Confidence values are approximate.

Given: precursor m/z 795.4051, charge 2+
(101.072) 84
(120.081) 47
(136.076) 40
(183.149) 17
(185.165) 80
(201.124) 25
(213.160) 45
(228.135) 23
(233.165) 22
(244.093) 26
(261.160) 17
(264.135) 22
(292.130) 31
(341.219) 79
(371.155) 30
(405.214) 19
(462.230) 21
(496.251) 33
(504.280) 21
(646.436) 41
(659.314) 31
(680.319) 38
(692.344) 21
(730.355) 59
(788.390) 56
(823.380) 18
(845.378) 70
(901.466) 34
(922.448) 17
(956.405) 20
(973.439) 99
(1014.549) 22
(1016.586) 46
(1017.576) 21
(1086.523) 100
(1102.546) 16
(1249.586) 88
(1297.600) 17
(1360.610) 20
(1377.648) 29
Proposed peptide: LVQYLQDAYSFSR [0.99]
PTMs: none
Intensity explained: 71%
Bond coverage: 8 of 12
Precursor neutral mass: 1588.796 Da
Cleavage: one end was not made by the enzyme
Peak labels: {"immonium Q": 101.072, "immonium F": 120.081, "immonium Y": 136.076, "a2": 185.165, "b2": 213.160, "internal VQ": 228.135, "internal QD": 244.093, "internal QY-28": 264.135, "internal QY": 292.130, "b3": 341.219, "internal QYL": 405.214, "y4": 496.251, "b4": 504.280, "y5": 659.314, "y11-18(2+)": 680.319, "y6": 730.355, "y7": 845.378, "y8-17": 956.405, "y8": 973.439, "y9": 1086.523, "y10": 1249.586, "y11-17": 1360.610, "y11": 1377.648}

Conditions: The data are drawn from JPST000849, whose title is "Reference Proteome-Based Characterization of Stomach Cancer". This sample is of Homo sapiens origin. Protein digestion was performed with trypsin. How were the spectra acquired? On Q Exactive, using HCD.